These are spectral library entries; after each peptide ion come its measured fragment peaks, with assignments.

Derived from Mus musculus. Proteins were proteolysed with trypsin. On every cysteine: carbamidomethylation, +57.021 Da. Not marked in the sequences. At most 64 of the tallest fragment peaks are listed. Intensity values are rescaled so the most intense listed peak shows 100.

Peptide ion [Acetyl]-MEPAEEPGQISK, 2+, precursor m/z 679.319
101.071 = 7 (imm Q)
102.055 = 40 (imm E)
104.053 = 15 (imm M)
110.072 = 9
120.081 = 7
129.102 = 30 (y1-H2O)
130.086 = 10 (y1-NH3)
136.076 = 17
141.102 = 34 (int PA-CO)
146.063 = 28 (a1)
147.113 = 21 (y1)
169.097 = 39 (int PA)
174.058 = 33 (b1)
175.119 = 29
181.097 = 6
186.087 = 4 (int GQ)
199.108 = 5 (int EP-CO)
201.087 = 21 (int AE)
201.122 = 4 (int IS)
209.092 = 9 (int EP-H2O)
216.135 = 4 (y2-H2O)
227.102 = 4 (int EP)
228.134 = 6
234.145 = 28 (y2)
235.145 = 6
241.082 = 4 (int EE-H2O)
252.133 = 7
259.092 = 7 (int EE)
272.172 = 5
283.140 = 26 (int PGQ)
298.139 = 31 (int EPA)
300.155 = 4
303.100 = 11 (b2)
330.128 = 7 (int AEE)
347.228 = 13 (y3)
368.231 = 8
381.176 = 4
394.171 = 6
396.225 = 13 (int PGQI)
399.186 = 5
409.171 = 7
427.182 = 30 (int EPAE)
446.261 = 8
483.258 = 5 (int PGQIS)
519.766 = 4
528.272 = 40 (y10^2+)
528.773 = 42 (y10^2+ M+1)
532.313 = 7 (y5)
612.354 = 6
629.361 = 100 (y6)
631.359 = 4
647.345 = 8
662.375 = 9
670.826 = 4
709.306 = 7
740.394 = 14 (y7-H2O)
758.404 = 16 (y7)
822.392 = 5
869.436 = 7 (y8-H2O)
887.446 = 25 (y8)
910.449 = 4
958.485 = 26 (y9)
1055.536 = 25 (y10)
1056.537 = 29 (y10 M+1)
P(correct): 99%